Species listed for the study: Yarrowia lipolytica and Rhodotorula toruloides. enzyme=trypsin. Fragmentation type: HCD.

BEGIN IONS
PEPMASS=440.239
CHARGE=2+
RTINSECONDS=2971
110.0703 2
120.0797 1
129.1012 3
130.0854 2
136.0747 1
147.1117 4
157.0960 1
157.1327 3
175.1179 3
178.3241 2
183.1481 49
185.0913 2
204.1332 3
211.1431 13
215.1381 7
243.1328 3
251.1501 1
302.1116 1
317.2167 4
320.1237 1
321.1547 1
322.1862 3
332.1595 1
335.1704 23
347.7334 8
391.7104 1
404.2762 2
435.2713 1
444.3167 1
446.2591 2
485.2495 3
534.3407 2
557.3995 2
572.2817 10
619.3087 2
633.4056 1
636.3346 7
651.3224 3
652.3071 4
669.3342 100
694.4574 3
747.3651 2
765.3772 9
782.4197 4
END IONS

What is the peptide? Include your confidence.
PLPSFYR
Match confidence: firm, 99%

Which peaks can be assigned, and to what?
120.0797 → imm. F
136.0747 → imm. Y
157.0960 → int PS-CO
175.1179 → y1+
183.1481 → a2+
185.0913 → int PS
211.1431 → b2+
321.1547 → y2-NH3+
332.1595 → int PSF
335.1704 → y5++
391.7104 → y6++
485.2495 → y3+
572.2817 → y4+
651.3224 → y5-H2O+
652.3071 → y5-NH3+
669.3342 → y5+
782.4197 → y6+